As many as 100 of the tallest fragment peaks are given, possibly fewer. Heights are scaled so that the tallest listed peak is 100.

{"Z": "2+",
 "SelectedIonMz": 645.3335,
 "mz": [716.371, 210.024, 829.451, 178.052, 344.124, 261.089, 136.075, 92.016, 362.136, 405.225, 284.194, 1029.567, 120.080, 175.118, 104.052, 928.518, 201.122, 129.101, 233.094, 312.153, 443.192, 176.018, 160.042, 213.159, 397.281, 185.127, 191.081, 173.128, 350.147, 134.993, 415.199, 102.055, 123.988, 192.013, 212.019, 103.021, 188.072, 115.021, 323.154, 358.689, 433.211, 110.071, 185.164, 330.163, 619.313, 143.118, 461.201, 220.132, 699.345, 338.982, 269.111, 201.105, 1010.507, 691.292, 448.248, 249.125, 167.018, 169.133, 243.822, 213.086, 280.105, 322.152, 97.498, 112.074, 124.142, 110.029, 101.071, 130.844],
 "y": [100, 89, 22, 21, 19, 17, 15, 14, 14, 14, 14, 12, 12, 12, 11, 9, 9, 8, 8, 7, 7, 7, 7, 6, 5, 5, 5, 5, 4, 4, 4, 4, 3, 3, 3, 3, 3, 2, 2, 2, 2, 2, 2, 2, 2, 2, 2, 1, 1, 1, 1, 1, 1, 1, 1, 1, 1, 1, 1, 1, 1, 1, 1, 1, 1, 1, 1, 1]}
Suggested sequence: METVIPVDVMR, 0.99
Molecular formula: C55H96N14O17S2
Share of listed intensity explained: 53%
Cleavages seen: 7 of 10
Protein's organism: Homo sapiens
Termini: one end was not made by the enzyme
Order not shown by the fragments: M1-E2, V7-D8, V9-M10
Annotation: 716.37: y6 | 829.45: y7 | 344.12: b3-H2O | 261.09: b2 | 362.14: b3 | 405.23: y3 | 1029.57: y9 | 175.12: y1 | 104.05: immonium M | 928.52: y8 | 201.12: int. TV | 233.09: a2 | 312.15: int. PVD | 443.19: b4-H2O | 213.16: int. VI | 173.13: int. TV-CO | 102.06: immonium E | 358.69: y6(2+) | 433.21: a4 | 185.16: int. VI-CO | 330.16: int. ETV | 619.31: y5 | 461.20: b4 | 699.35: y6-NH3

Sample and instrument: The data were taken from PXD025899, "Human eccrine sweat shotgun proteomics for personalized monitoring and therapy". The sample originates from Homo sapiens. Digest: trypsin. Instrument used: Q Exactive Plus. Peaks come from MaxQuant's processed lists, in which most multiply charged fragments are given as 1+.